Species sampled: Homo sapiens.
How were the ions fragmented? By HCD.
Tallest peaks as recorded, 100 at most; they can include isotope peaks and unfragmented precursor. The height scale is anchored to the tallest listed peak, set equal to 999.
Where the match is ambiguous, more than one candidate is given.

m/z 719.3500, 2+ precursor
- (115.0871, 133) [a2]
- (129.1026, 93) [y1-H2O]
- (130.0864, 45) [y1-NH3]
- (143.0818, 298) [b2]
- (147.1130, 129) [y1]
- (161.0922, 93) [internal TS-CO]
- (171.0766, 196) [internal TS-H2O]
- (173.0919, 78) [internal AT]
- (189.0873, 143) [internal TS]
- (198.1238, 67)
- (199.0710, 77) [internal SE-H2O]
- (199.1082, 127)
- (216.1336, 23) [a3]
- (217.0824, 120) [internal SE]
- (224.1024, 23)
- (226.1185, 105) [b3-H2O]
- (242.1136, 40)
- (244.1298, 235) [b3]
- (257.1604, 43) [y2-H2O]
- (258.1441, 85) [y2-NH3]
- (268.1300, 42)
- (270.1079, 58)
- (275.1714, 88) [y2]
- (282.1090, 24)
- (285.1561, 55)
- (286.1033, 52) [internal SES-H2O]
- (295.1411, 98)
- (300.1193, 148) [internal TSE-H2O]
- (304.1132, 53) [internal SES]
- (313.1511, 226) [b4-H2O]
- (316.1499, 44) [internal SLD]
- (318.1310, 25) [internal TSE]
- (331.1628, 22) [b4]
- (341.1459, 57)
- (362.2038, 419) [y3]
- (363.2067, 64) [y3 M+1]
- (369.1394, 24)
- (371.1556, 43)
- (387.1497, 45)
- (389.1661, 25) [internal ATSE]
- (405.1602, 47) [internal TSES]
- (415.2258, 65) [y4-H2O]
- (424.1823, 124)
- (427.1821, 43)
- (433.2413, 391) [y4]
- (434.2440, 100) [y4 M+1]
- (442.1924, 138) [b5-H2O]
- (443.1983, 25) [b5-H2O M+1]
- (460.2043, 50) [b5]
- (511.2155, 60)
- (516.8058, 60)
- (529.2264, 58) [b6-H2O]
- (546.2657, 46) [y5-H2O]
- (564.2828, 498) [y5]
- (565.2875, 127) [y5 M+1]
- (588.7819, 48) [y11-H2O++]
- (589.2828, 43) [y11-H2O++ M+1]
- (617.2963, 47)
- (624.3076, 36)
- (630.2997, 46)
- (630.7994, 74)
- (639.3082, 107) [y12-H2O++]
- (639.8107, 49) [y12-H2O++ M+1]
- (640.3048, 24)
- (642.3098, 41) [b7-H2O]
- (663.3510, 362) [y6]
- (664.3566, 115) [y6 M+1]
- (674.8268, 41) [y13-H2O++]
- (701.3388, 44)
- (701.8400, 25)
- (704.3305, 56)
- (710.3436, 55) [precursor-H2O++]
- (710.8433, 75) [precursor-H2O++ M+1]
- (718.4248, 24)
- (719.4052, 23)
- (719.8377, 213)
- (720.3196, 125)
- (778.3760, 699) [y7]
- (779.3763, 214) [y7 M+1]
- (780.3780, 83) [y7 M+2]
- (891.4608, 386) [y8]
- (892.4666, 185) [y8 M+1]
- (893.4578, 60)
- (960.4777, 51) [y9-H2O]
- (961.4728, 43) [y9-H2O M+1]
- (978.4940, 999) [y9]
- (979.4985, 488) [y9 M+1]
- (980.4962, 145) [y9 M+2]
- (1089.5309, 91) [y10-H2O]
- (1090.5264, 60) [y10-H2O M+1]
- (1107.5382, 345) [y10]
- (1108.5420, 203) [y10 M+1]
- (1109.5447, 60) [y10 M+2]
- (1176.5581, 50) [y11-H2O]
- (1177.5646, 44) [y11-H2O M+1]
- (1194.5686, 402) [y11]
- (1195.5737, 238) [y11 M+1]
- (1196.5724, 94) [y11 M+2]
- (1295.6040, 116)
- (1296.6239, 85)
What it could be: {"AATSESLDVMASQK": 0.99}
Molecular formula: C58H100N16O24S
Calculated monoisotopic mass: 1436.6817 Da
Species: Homo sapiens
Measured neutral mass: 1436.685 Da
Residues whose order the peaks leave open: none